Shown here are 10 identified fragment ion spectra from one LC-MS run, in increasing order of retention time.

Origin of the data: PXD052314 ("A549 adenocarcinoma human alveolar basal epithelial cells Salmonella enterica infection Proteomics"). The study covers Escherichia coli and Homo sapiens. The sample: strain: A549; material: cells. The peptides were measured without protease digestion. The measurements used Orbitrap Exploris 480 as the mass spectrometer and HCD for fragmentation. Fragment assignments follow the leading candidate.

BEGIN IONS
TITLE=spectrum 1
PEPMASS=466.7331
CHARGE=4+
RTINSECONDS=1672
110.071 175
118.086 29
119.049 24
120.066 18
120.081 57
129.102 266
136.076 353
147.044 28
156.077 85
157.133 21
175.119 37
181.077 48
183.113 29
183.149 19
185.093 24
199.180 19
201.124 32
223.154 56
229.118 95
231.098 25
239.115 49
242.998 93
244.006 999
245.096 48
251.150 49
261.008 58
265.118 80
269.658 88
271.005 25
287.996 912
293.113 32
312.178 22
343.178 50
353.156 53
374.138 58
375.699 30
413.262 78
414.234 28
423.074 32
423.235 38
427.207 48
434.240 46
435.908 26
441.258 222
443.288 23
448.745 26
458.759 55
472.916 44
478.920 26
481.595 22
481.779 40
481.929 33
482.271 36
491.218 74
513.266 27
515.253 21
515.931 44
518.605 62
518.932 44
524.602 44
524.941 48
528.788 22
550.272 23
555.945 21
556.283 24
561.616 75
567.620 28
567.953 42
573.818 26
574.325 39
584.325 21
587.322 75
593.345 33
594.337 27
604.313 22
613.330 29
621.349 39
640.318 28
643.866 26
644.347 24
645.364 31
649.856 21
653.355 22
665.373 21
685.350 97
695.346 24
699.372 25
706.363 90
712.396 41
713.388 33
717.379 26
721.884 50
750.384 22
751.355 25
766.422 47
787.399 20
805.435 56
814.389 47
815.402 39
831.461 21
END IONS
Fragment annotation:
y1+	156.077
y2+	312.178
y3+	427.207
y5+	640.318
y8++	528.788
y10++	649.856
y12++	721.884
y12+++	481.595
y13+++	524.602
y14+++	567.620
b2+	293.113
y9-NH3++	584.325
a2+	265.118
imm H	110.071
imm F	120.081
imm Y	136.076
y12+++ 13C	481.929
y13+++ 13C	524.941
y14+++ 13C	567.953
Putative peptide: YEEGSNKRLFNVDRH (0.99)
Mods: none | Backbone bonds with an ion: 9 of 14 | Source protein: Proteasome subunit alpha type-3 (PSMA3, P25788) | Precursor neutral mass: 1862.903 Da

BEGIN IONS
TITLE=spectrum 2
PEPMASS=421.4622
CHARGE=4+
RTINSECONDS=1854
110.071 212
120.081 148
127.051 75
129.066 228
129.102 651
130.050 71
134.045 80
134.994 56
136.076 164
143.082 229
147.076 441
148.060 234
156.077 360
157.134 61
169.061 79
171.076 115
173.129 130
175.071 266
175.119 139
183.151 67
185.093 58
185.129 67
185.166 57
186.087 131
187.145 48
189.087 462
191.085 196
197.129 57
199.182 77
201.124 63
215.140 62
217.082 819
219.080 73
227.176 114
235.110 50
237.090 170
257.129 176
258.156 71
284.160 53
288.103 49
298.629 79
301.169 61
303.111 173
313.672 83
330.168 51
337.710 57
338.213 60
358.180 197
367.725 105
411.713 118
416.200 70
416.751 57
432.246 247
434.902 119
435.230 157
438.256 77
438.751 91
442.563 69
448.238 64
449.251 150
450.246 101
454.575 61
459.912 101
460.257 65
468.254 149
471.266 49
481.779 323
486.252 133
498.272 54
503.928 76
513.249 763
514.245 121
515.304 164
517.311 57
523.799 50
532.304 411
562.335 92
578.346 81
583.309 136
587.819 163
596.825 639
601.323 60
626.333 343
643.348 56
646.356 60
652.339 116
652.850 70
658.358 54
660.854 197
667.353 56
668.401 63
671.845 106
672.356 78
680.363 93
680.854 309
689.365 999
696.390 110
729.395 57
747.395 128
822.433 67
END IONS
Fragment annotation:
y1+	175.119
y5++	367.725
y6++	432.246
y7++	481.779
y8++	532.304
y9++	596.825
y10++	660.854
y11++	689.365
y11+++	459.912
b2+	175.071
y9-H2O++	587.819
y10-NH3++	652.339
y11-H2O++	680.363
y11-NH3++	680.854
b3-H2O+	288.103
a2+	147.076
internal ETV	330.168
imm F	120.081
Putative peptide: SSMGQETVEKFRQR (0.99)
Mods: none | Backbone bonds with an ion: 9 of 13 | Source protein: COMM domain-containing protein 10 (COMMD10, Q9Y6G5) | Precursor neutral mass: 1681.820 Da

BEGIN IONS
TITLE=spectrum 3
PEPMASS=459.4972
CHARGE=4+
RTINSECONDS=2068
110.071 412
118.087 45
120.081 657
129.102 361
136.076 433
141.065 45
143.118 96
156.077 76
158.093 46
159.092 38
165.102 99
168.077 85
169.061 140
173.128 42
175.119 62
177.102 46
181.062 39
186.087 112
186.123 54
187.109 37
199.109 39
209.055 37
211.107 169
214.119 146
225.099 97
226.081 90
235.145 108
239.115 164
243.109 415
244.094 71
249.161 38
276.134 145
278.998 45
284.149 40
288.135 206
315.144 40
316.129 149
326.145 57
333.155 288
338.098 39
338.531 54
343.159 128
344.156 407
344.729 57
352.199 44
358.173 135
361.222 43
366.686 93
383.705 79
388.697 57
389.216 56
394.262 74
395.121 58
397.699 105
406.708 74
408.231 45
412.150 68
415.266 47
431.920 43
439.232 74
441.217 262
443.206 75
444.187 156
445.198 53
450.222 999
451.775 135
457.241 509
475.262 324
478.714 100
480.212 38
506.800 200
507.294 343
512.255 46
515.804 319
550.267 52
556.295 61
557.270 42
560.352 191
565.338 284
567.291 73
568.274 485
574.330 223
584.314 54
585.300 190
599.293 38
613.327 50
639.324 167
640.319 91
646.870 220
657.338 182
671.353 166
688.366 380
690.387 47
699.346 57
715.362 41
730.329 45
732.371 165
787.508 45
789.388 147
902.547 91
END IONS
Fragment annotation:
y1+	175.119
y5+	560.352
y6++	344.729
y7+	787.508
y7++	394.262
y8+	902.547
y8++	451.775
y9++	515.804
y10++	565.338
y11++	646.870
b2+	244.094
y1-NH3+	158.093
y9-H2O++	506.800
y9-NH3++	507.294
b2-H2O+	226.081
b4-H2O+	412.150
imm Y	136.076
Putative peptide: ENEGIYVQDVKTGKVR (0.99)
Mods: none | Backbone bonds with an ion: 9 of 15 | Source protein: Major vault protein (MVP, Q14764) | Precursor neutral mass: 1833.960 Da

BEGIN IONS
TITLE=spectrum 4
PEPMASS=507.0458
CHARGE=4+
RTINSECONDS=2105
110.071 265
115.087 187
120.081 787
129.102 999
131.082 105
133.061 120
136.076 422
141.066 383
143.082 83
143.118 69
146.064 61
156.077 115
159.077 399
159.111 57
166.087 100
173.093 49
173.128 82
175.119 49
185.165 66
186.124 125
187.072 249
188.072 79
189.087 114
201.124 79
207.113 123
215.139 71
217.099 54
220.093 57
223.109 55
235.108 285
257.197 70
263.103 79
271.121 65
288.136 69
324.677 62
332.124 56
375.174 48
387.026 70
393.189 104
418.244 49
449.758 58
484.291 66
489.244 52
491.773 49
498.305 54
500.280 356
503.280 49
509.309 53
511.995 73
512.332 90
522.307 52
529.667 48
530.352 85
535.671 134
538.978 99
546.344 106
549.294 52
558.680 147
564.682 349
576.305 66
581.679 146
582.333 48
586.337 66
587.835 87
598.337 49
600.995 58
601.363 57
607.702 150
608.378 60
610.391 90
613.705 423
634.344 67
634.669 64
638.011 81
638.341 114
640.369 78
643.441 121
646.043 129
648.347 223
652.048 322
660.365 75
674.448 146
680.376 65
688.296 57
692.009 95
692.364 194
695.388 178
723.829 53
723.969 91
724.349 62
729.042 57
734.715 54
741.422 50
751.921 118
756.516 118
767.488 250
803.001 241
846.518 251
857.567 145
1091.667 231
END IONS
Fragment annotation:
y6+	756.516
y7+	857.567
y9+	1091.667
y9++	546.344
y10++	610.391
y12++	723.969
y13++	767.488
y13+++	511.995
y14++	803.001
y14+++	535.671
y15++	846.518
y15+++	564.682
y16+++	613.705
y17+++	652.048
b2+	187.072
y1-H2O+	129.102
y4-H2O+	512.332
b11-NH3++	576.305
a2+	159.077
imm H	110.071
imm F	120.081
Putative peptide: ADFSASVKKPHTLLQRVK (0.99)
Mods: none | Backbone bonds with an ion: 10 of 17 | Source protein: GMP synthase [glutamine-hydrolyzing] (GMPS, P49915) | Precursor neutral mass: 2024.154 Da

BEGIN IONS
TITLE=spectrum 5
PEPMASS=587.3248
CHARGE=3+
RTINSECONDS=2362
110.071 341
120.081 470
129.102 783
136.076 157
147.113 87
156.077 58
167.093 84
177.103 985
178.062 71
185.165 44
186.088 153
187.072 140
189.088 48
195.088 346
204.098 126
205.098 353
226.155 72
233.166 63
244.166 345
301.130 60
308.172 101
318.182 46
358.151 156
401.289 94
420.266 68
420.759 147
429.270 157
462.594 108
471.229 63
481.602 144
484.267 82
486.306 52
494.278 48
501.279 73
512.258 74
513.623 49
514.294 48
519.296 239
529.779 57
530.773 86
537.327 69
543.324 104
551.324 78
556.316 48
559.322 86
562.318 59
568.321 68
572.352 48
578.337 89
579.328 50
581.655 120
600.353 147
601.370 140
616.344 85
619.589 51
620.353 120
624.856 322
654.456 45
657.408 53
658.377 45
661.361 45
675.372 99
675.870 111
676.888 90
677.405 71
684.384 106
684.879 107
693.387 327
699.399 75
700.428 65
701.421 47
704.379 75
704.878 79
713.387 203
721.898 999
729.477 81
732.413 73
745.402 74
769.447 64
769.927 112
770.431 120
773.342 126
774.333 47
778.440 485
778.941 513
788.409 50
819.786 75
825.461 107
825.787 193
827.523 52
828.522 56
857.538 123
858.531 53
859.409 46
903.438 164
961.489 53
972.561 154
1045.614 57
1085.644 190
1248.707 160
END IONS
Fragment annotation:
y2+	204.098
y6+	729.477
y7+	857.538
y7++	429.270
y8+	972.561
y9+	1085.644
y9++	543.324
y10+	1248.707
y10++	624.856
y11++	693.387
y12++	721.898
y12+++	481.602
y13++	778.440
y13+++	519.296
y14+++	568.321
b2+	205.098
b3+	318.182
b5+	512.258
b7+	788.409
b8+	903.438
b13++	778.941
y2-H2O+	186.088
y2-NH3+	187.072
y7-NH3++	420.759
y10-NH3++	616.344
y11-H2O++	684.384
y11-NH3++	684.879
y12-NH3++	713.387
b13-H2O++	769.927
b13-NH3++	770.431
a2+	177.103
a5+	484.267
precursor-NH3+++	581.655
internal GH-CO	167.093
internal GH	195.088
internal HY	301.130
internal IGH	308.172
internal GHY	358.151
imm H	110.071
imm F	120.081
imm Y	136.076
Putative peptide: GFIGHYLDQKRLKQG (0.99)
Mods: none | Backbone bonds with an ion: 10 of 14 | Source protein: ATP-citrate synthase (ACLY, P53396) | Precursor neutral mass: 1758.953 Da

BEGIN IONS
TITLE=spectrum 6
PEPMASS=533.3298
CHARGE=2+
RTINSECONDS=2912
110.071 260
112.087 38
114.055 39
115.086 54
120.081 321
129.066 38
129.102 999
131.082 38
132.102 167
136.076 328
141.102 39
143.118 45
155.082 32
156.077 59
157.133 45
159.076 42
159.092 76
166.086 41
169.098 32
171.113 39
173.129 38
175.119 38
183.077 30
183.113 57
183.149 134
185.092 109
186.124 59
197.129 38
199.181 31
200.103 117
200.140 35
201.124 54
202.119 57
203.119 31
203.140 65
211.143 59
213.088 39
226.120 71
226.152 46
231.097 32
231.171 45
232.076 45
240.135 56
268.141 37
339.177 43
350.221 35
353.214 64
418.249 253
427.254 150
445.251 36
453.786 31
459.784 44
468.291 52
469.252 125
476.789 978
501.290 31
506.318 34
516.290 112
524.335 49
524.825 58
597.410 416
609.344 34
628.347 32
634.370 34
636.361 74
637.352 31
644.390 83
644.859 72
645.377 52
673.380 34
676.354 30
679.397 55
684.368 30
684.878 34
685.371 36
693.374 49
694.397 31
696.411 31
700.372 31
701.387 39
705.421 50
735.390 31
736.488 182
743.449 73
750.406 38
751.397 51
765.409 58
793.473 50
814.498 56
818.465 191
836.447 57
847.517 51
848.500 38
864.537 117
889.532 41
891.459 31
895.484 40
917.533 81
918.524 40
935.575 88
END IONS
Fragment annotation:
y1+	132.102
y2+	231.171
y5+	597.410
b1+	114.055
b2+	185.092
b4+	469.252
b7++	418.249
y6-NH3+	736.488
y7-NH3+	864.537
y8-NH3+	935.575
y8-NH3++	468.291
b7-NH3+	818.465
b8-NH3+	917.533
imm R-NH3	112.087
Putative peptide: [Acetyl]-AAQRPLRVL (0.99)
Mods: acetylation on the N-terminus | Backbone bonds with an ion: 5 of 8 | Source protein: Esterase OVCA2 (OVCA2, Q8WZ82) | Precursor neutral mass: 1064.645 Da

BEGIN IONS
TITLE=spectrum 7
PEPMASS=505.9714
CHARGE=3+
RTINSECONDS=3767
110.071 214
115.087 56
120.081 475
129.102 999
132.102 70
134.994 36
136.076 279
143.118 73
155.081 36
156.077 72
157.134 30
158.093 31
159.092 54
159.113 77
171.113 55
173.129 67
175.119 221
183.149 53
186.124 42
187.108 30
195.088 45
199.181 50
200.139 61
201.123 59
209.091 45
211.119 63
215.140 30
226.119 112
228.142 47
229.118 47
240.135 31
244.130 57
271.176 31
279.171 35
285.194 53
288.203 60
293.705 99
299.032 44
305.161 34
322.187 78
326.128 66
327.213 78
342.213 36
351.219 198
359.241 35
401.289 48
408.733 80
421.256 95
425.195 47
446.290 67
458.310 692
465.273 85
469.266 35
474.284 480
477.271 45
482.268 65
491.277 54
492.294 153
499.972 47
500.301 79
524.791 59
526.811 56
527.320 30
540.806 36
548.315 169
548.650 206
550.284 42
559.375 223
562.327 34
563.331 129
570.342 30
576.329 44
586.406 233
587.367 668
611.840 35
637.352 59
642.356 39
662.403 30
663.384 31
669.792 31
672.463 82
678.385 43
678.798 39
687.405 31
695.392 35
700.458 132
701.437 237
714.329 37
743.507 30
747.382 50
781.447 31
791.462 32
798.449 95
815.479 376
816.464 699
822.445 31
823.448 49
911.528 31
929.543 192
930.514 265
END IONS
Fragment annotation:
y1+	175.119
y2+	288.203
y3+	401.289
y4+	458.310
y5+	586.406
y5++	293.705
y6+	701.437
y6++	351.219
y7+	816.464
y7++	408.733
y8+	929.543
y8++	465.273
b3+	327.213
b4+	474.284
b5+	587.367
b6+	700.458
b7+	815.479
b8+	930.514
y1-NH3+	158.093
y2-NH3+	271.176
y5-NH3++	285.194
y8-H2O+	911.528
b5-NH3+	570.342
b6-NH3++	342.213
b7-NH3+	798.449
a4+	446.290
a5+	559.375
precursor-H2O+++	499.972
precursor-NH3+++	500.301
internal GL-CO	143.118
internal GL	171.113
internal KG	186.124
internal ID-CO	201.123
internal ID	229.118
internal DK	244.130
imm F	120.081
Putative peptide: RGLFIIDDKGILR (0.99)
Mods: none | Backbone bonds with an ion: 10 of 12 | Precursor neutral mass: 1514.892 Da

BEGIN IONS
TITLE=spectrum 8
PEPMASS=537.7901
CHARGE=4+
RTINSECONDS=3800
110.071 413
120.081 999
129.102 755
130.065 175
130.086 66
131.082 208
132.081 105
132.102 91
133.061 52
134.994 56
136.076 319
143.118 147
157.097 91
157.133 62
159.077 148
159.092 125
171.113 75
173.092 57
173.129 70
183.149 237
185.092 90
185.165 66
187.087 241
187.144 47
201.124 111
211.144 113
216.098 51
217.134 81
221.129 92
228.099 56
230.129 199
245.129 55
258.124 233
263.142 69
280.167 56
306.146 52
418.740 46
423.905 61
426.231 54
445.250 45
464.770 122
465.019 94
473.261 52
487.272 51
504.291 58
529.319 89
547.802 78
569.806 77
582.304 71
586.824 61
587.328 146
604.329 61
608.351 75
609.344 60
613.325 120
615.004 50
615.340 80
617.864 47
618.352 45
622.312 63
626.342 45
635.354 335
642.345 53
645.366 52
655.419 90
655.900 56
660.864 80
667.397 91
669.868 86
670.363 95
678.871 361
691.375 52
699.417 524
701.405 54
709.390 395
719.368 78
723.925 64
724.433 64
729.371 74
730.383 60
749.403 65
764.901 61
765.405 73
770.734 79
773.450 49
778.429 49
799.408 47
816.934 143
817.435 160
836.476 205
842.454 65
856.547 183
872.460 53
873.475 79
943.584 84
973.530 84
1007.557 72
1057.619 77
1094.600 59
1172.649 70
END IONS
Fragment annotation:
y6+	699.417
y7+	836.476
y7++	418.740
y8+	973.530
y8++	487.272
y10++	587.328
y11++	660.864
y12++	709.390
y12+++	473.261
y14++	816.934
y15++	873.475
y16+++	615.004
b2+	159.077
b3+	306.146
a2+	131.082
internal PFSLH	582.304
internal PFSLHH	719.368
imm H	110.071
imm F	120.081
y16+++ 13C	615.340
y14++ 13C	817.435
Putative peptide: SAFPLSQPFSLHHPSRIQV (0.99)
Mods: none | Backbone bonds with an ion: 10 of 18 | Source protein: Cell cycle and apoptosis regulator protein 2 (CCAR2, Q8N163) | Precursor neutral mass: 2147.131 Da

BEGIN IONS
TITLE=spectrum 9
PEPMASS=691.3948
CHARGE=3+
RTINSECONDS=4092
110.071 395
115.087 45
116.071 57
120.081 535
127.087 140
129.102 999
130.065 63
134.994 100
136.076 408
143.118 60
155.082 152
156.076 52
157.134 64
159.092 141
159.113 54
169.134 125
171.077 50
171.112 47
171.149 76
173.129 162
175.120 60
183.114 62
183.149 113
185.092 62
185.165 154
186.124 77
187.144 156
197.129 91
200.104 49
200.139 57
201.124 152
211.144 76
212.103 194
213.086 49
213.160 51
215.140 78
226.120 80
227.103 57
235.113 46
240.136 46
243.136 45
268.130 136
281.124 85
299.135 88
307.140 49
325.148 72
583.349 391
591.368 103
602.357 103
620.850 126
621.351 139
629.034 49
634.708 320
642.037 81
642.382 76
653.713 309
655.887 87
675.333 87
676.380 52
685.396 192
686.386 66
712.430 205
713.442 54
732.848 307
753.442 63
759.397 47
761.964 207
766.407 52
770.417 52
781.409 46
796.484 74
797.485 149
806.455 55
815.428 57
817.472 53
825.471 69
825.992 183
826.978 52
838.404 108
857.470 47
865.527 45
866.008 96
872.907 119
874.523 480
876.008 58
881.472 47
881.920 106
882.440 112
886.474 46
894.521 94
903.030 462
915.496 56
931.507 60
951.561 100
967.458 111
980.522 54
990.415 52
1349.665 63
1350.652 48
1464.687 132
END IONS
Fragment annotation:
y1+	175.120
y10++	591.368
y11++	655.887
y12++	712.430
y13++	761.964
y14++	797.485
y15++	825.992
y16++	874.523
y17++	903.030
y17+++	602.357
y18++	951.561
y18+++	634.708
y19+++	653.713
b2+	171.077
b3+	268.130
b4+	325.148
y13-NH3++	753.442
y15-NH3++	817.472
y16-NH3++	866.008
y17-NH3++	894.521
b4-H2O+	307.140
a3+	240.136
precursor-H2O+++	685.396
internal GPG	212.103
internal PGA	226.120
Putative peptide: [Acetyl]-AGPGPGAVLESPRQLLGRVR (0.99)
Mods: acetylation on the N-terminus | Backbone bonds with an ion: 11 of 19 | Source protein: E3 ubiquitin-protein ligase HECTD3 (HECTD3, Q5T447) | Precursor neutral mass: 2071.163 Da

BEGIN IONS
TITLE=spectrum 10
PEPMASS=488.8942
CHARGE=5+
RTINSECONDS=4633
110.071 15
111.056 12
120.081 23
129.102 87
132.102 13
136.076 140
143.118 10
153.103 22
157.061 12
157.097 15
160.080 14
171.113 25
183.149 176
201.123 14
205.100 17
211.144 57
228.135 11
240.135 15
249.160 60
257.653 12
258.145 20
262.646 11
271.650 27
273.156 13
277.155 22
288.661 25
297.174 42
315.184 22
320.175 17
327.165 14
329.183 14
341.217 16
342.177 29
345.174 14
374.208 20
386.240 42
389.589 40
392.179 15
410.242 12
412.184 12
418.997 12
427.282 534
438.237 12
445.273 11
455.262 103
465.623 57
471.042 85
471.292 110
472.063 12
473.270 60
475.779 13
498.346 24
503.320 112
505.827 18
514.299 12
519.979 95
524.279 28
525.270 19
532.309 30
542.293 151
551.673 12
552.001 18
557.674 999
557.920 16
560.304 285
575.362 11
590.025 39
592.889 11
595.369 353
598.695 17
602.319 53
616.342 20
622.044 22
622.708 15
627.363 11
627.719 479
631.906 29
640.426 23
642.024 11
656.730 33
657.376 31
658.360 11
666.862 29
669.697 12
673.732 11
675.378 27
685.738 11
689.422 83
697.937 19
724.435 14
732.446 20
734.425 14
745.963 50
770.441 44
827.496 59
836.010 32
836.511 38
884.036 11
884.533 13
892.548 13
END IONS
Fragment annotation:
y1+	132.102
y9++	505.827
y10+++	389.589
y11++	640.426
y11+++	427.282
y12++	697.937
y12+++	465.623
y13+++	503.320
y14++	836.010
y14+++	557.674
y15++	892.548
y15+++	595.369
y16+++	627.719
y17+++	656.730
y18+++	685.738
b3+	273.156
b4+	386.240
b5+	473.270
b6+	560.304
b7++	329.183
b8+	770.441
y10-NH3++	575.362
y11-NH3++	631.906
y12-NH3++	689.422
y13-NH3++	745.963
y14-NH3++	827.496
y15-NH3++	884.036
b5-H2O+	455.262
b5-H2O++	228.135
b6-H2O+	542.293
b6-H2O++	271.650
b7-H2O++	320.175
a6+	532.309
internal GL-CO	143.118
internal GL	171.113
internal PI-CO	183.149
internal LS	201.123
internal PI	211.144
internal SGL-H2O	240.135
internal IY-CO	249.160
internal SGL	258.145
internal IY	277.155
internal PIY	374.208
internal YID	392.179
internal PIYID	602.319
imm Y	136.076
y14++ 13C	836.511
y15-NH3++ 13C	884.533
Putative peptide: KSGLSSPIYIDLRGIVSRPRLL (0.99)
Mods: none | Backbone bonds with an ion: 12 of 21 | Source protein: Uridine 5'-monophosphate synthase (UMPS, P11172) | Precursor neutral mass: 2439.435 Da